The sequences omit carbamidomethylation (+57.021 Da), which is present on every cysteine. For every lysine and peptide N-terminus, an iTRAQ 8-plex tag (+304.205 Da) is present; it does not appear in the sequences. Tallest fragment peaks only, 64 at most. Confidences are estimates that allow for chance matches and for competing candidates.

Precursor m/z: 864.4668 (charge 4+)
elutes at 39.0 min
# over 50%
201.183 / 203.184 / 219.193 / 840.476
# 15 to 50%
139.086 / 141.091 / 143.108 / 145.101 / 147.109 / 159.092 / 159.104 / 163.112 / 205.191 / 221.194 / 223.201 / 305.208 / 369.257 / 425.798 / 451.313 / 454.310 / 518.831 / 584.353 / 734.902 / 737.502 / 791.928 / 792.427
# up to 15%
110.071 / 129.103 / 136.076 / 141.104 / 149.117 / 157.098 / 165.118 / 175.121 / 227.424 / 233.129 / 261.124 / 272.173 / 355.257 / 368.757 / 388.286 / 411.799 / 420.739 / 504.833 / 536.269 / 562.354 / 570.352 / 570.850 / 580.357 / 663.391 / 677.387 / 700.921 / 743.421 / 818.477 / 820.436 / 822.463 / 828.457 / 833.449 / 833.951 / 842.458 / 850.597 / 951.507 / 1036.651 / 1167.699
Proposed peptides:
  KLGEMWNNTAADDKQPYEK: high
Chemical formula: C125[13C]28H244N38[15N]4O45S
Theoretical neutral mass: 3453.8637 Da
Error: -7.4 ppm
Matched intensity: 36%
Bonds covered: 11 of 18
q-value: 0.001
Labelled peaks: y1 at 451.313, y2 at 580.357, y3 at 743.421, y4 at 840.476, y4^2+ at 420.739, y6^2+ at 700.921, b1 at 737.502, b1^2+ at 369.257, b2 at 850.597, b2^2+ at 425.798, b3^2+ at 454.310, b4 at 1036.651, b4^2+ at 518.831, b5 at 1167.699, b5^2+ at 584.353, b6^2+ at 677.387, y2-H2O at 562.354, y4-H2O at 822.463, y5-NH3 at 951.507, y9-H2O^2+ at 842.458, b9-NH3^2+ at 833.449, Y immonium at 136.076, W immonium at 159.092, b9-NH3^2+ isotope at 833.951

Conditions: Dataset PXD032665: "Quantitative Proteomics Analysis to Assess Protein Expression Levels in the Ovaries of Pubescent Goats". Sample: Capra hircus. Experimental condition: strain: Anhui white goat; material: ovary; itraq mix: prepubertal and pubertal ovaries. enzyme=trypsin. The instrument used was Q Exactive HF.